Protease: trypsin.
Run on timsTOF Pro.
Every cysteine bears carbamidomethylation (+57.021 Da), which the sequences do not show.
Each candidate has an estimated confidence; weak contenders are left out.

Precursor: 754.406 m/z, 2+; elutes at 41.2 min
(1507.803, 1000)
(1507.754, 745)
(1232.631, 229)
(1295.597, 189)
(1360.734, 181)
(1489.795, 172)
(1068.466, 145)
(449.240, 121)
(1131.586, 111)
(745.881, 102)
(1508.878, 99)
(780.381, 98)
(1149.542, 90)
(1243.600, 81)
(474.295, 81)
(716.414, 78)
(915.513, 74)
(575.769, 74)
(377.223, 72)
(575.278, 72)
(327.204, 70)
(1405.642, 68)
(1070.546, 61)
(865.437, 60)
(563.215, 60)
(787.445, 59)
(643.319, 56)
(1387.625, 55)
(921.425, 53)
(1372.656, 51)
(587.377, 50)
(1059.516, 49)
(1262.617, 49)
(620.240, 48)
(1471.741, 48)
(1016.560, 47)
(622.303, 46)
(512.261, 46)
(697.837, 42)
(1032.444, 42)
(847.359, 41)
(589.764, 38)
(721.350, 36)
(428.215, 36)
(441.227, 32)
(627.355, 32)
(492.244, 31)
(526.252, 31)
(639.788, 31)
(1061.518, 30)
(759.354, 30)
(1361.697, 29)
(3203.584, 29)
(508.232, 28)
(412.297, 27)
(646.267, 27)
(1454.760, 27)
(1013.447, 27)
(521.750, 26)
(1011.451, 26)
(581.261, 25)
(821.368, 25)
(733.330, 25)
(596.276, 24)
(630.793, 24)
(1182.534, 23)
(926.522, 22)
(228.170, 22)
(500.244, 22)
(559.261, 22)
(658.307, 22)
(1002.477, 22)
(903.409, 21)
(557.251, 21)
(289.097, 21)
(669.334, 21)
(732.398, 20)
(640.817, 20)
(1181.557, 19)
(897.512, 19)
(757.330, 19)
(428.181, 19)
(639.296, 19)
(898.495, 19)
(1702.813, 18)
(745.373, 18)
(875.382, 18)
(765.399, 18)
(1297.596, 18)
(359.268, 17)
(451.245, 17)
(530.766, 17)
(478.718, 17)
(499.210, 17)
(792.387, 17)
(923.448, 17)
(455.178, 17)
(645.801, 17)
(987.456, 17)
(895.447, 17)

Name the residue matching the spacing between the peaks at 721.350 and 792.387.
The match is alanine (A): gap 71.037, residue mass 71.037.

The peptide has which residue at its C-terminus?
That is lysine (K).

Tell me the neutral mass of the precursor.
In daltons, 1506.797, from (m/z − 1.00728) × 2.

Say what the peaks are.
- y3 +LVK, 359.268
- y4 +D, 474.295
- y5 +I, 587.377
- y6 +E, 716.414
- y7 +A, 787.445
- y8 +Q, 915.513
- y9 +T, 1016.560
- y10 +D, 1131.586
- y11 +T, 1232.631
- y12 +K, 1360.734
- b3 +FKT, 377.223
- b4 +D, 492.244
- b6 +TQ, 721.350
- b7 +A, 792.387
- b8 +E, 921.425
- b10 +ID, 1149.542
- b10(2+), 575.278
- b11 +L, 1262.617
- b12 +V, 1361.697
- y2-H2O, 228.170
- y8-H2O, 897.512
- y8-NH3, 898.495
- b8-H2O, 903.409
- precursor-NH3(2+), 745.881
- precursor, 1507.803

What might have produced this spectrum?
1) FKTDTQAEIDLVK (prob. 99%)

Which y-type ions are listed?
y3, y4, y5, y6, y7, y8, y9, y10, y11 and y12.

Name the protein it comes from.
C-1-tetrahydrofolate synthase, cytoplasmic (EDS130_LOCUS5869, A0A813U5Y1, Adineta ricciae), residues 760 to 772; it is shared, with other genes numbering 8.

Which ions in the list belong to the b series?
b3, b4, b6, b7, b8, b10, b11 and b12.